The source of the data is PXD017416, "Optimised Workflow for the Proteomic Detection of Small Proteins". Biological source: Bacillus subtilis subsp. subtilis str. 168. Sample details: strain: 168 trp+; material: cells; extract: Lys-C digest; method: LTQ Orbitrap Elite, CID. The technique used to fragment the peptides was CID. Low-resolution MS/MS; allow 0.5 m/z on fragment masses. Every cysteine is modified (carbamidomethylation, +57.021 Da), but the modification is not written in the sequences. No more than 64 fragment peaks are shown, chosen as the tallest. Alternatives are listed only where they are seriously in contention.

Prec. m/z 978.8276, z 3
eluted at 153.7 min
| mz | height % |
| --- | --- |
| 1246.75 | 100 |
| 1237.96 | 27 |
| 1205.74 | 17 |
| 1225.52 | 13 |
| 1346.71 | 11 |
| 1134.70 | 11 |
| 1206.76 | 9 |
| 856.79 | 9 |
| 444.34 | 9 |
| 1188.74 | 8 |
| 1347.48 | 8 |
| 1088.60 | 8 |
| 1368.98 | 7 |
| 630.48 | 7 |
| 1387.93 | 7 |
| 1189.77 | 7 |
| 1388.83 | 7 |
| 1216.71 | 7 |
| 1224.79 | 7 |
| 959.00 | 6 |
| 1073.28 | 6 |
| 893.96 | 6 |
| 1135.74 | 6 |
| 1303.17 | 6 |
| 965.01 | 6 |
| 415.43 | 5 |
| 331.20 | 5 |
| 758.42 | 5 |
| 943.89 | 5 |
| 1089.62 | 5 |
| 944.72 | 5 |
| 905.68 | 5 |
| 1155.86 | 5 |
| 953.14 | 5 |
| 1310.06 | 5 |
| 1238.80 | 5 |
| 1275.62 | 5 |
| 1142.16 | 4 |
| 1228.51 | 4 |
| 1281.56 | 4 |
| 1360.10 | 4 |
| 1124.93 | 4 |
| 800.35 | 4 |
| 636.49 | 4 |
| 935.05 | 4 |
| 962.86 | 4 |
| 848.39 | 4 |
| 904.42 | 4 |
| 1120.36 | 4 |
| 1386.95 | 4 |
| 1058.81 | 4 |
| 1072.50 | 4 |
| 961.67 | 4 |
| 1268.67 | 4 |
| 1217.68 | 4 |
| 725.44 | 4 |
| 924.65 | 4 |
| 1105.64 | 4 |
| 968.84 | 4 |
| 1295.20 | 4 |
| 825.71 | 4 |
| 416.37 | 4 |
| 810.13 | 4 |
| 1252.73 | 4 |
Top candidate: AQMLPLADTFADIGATIADNFQTNK(carb)PK
Conf.: 35%
Observed mass: 2933.461 Da
Annotated peaks: 331.20: b3, 415.43: y3, 444.34: b4, 630.48: y5, 636.49: b6-H2O, 725.44: b7, 856.79: b17-H2O++, 905.68: y7, 1088.60: b10, 1089.62: b10 13C, 1105.64: y20++, 1134.70: y9, 1135.74: y9 13C, 1188.74: y22-H2O++ or y10-NH3, 1205.74: y10, 1206.76: y10 13C, 1237.96: y23-NH3++, 1387.93: b13, 1388.83: b13 13C